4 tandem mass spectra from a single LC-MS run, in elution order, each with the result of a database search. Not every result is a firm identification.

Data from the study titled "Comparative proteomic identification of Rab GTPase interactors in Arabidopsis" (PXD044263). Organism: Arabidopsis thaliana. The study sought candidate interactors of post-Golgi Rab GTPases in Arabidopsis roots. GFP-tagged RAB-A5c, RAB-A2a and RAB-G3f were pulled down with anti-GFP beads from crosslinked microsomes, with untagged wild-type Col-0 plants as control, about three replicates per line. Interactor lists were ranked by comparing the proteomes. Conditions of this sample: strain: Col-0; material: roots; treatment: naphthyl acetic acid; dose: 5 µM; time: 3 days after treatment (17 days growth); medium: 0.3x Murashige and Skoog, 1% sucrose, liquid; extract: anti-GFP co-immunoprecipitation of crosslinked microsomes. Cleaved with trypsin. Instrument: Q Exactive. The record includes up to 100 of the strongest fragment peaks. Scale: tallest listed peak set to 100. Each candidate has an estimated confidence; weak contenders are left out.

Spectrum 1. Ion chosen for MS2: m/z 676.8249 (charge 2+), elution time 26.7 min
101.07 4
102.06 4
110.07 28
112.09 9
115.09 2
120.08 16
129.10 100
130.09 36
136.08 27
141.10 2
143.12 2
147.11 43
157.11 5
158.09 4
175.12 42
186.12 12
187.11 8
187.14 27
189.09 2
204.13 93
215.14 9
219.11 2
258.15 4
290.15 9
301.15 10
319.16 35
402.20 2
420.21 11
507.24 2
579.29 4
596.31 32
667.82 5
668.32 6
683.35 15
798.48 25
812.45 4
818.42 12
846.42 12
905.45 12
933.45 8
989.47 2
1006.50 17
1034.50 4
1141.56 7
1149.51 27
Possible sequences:
1. RPNIDSYSTN(deam)GK | 99%
Intensity explained: 73%; Residues the ladder does not order: R1-D5
Marked peaks: 147.11 y1, 204.13 y2, 319.16 y3, 420.21 y4, 507.24 y5, 596.31 b5, 683.35 b6, 846.42 b7, 933.45 b8, 1034.50 b9, 1149.51 b10, 129.10 y1-18, 130.09 y1-17, 186.12 y2-18, 187.11 y2-17, 301.15 y3-18, 402.20 y4-18, 579.29 b5-17, 818.42 a7, 905.45 a8, 1006.50 a9, 667.82 precursor-18(2+), 189.09 internal ST, 112.09 imm R-17, 136.08 imm Y, 668.32 precursor-18(2+) isotope

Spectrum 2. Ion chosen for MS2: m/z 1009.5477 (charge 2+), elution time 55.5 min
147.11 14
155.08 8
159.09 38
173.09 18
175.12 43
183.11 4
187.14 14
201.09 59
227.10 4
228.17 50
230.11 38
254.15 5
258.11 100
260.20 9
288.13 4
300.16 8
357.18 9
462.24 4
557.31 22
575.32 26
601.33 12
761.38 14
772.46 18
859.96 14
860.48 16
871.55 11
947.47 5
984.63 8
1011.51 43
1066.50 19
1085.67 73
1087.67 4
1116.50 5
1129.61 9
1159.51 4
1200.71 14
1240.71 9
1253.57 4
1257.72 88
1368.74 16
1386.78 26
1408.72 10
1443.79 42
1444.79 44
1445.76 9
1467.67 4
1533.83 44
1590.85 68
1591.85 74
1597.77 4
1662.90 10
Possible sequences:
1. AEVKFE(cam)GDTLVNRIELK | 75%
Marked peaks: 147.11 y1, 260.20 y2, 772.46 y6, 871.55 y7, 984.63 y8, 1085.67 y9, 1200.71 y10, 1257.72 y11, 1443.79 y12, 1590.85 y13, 859.96 y14(2+), 201.09 b2, 300.16 b3, 575.32 b5, 761.38 b6, 1240.71 y11-17, 557.31 b5-18, 173.09 a2, 228.17 internal VK, 1444.79 y12 isotope, 1591.85 y13 isotope

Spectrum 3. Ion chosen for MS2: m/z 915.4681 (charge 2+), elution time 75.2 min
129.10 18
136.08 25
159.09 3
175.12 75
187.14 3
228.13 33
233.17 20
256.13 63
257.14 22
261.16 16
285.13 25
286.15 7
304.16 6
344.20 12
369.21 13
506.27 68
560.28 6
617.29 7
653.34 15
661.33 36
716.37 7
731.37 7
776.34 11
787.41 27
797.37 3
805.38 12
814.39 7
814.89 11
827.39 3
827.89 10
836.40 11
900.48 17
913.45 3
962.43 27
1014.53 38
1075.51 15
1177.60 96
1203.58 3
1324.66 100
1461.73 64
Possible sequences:
1. (fo)-NIIHFYNLANQAVER | 90%
Intensity explained: 75%; Residues the ladder does not order: N1-I2, N10-V13
Marked peaks: 175.12 y1, 304.16 y2, 716.37 y6, 787.41 y7, 900.48 y8, 1014.53 y9, 1177.60 y10, 1324.66 y11, 1461.73 y12, 731.37 y12(2+), 256.13 b2, 369.21 b3, 506.27 b4, 653.34 b5, 286.15 y2-18, 228.13 a2, 257.14 internal HF-28, 285.13 internal HF, 136.08 imm Y

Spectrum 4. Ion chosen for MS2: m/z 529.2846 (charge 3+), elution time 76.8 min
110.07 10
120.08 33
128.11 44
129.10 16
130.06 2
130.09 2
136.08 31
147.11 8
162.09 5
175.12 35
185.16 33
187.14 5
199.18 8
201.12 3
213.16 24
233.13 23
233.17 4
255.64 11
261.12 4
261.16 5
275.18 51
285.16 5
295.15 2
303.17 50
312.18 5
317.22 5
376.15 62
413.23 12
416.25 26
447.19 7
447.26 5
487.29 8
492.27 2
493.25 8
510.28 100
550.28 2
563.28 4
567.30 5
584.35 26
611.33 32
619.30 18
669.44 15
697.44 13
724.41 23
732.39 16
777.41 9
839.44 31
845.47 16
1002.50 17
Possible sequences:
1. (ac)-LFLAPYDLTPTHR | 85%
Intensity explained: 73%; Residues the ladder does not order: L1-F2
Marked peaks: 175.12 y1, 312.18 y2, 413.23 y3, 510.28 y4, 255.64 y4(2+), 611.33 y5, 724.41 y6, 839.44 y7, 1002.50 y8, 550.28 y9(2+), 303.17 b2, 416.25 b3, 487.29 b4, 295.15 y2-17, 492.27 y4-18, 493.25 y4-17, 285.16 b2-18, 128.11 a1, 275.18 a2, 233.13 internal PY-28, 233.17 internal FL-28, 261.12 internal PY, 261.16 internal FL, 376.15 internal PYD, 447.19 internal APYD, 110.07 imm H, 120.08 imm F, 136.08 imm Y